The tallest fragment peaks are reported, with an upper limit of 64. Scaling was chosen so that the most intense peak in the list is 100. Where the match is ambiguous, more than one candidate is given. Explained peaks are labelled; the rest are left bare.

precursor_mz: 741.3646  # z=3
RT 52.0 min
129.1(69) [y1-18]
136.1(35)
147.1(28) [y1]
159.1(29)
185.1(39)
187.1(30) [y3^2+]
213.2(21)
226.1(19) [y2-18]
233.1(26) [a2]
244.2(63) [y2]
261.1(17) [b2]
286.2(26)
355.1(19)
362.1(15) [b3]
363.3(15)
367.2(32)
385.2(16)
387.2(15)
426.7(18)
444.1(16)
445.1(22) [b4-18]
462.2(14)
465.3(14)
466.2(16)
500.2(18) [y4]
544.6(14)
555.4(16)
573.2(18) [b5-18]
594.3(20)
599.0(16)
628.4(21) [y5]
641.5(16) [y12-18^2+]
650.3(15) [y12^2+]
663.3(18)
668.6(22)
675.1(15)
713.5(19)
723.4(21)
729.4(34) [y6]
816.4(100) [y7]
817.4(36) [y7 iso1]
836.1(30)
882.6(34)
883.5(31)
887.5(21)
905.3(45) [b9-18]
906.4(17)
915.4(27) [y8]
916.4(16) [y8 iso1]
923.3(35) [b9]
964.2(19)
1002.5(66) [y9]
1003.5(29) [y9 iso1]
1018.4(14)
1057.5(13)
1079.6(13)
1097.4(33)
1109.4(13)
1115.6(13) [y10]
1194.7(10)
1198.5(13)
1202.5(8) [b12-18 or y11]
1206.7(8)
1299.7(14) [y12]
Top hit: METTQGFGAPSISVSTQQQPK, probability 0.99
Modifications: none | Formula: C94H152N26O34S | Mass error: +1.6 ppm | Share of listed intensity explained: 52% | Taxon: Xenopus laevis | Measured neutral mass: 2221.072 Da | Residues the ladder does not order: M1-E2, T4-A9, P10-S11

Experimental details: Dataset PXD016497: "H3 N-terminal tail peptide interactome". The sample was obtained from Xenopus laevis. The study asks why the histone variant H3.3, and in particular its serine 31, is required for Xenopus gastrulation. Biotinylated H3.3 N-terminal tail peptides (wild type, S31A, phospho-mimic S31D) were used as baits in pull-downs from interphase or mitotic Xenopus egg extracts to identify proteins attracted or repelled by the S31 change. Sample conditions: material: egg extract; extract: biotinylated H3.3 N-terminal tail peptide pull-down, streptavidin beads. For digestion, trypsin was used. MS/MS on Orbitrap Fusion, fragmentation by HCD. Fragment masses are of low resolution, good to about 0.5 m/z.